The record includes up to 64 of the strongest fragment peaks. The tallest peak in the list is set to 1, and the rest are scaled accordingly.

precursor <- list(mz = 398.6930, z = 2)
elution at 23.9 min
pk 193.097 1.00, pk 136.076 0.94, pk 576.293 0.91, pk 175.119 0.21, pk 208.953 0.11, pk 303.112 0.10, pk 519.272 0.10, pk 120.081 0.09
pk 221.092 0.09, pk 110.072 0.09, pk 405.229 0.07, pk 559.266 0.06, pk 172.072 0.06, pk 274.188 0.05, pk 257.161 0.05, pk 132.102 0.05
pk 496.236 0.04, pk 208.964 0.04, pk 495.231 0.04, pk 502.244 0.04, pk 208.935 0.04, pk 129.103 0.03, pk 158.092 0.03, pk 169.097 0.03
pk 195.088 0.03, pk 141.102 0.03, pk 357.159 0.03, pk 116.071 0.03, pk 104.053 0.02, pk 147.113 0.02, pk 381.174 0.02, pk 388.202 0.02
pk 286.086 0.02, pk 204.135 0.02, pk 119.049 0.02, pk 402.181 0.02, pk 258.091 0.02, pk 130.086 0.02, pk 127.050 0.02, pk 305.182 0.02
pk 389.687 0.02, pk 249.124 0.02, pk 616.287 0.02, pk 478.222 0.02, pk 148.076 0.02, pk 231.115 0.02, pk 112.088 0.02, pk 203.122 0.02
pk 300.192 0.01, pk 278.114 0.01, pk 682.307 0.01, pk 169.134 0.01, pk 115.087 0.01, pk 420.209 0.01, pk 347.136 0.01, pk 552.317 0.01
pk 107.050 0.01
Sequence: GYGNMVR (confidence 0.98)
PTMs: none
Formula: C33H53N11O10S
Error: +2.1 ppm
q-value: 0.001
Stretches of unproven order: G1-Y2
Peak assignments:
175.119 → y1+
274.188 → y2+
405.229 → y3+
519.272 → y4+
576.293 → y5+
221.092 → b2+
278.114 → b3+
158.092 → y1-NH3+
257.161 → y2-NH3+
388.202 → y3-NH3+
502.244 → y4-NH3+
559.266 → y5-NH3+
193.097 → a2+
389.687 → precursor-H2O++
172.072 → internal-GN
203.122 → internal-MV-CO
231.115 → internal-MV
303.112 → internal-GNM
402.181 → internal-GNMV
104.053 → immonium M
112.088 → immonium R-NH3
136.076 → immonium Y

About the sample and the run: Source organism: Macrostomum lignano. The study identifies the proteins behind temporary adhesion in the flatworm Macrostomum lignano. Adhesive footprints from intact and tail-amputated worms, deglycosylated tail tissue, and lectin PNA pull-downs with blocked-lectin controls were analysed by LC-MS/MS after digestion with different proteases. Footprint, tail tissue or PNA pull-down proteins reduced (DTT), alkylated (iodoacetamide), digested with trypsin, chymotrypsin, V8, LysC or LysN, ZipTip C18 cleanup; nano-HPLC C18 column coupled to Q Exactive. Experimental condition: strain: DV1; material: tail tissue; extract: deglycosylated. Digested with trypsin. Acquisition details: instrument Q Exactive, fragmentation HCD.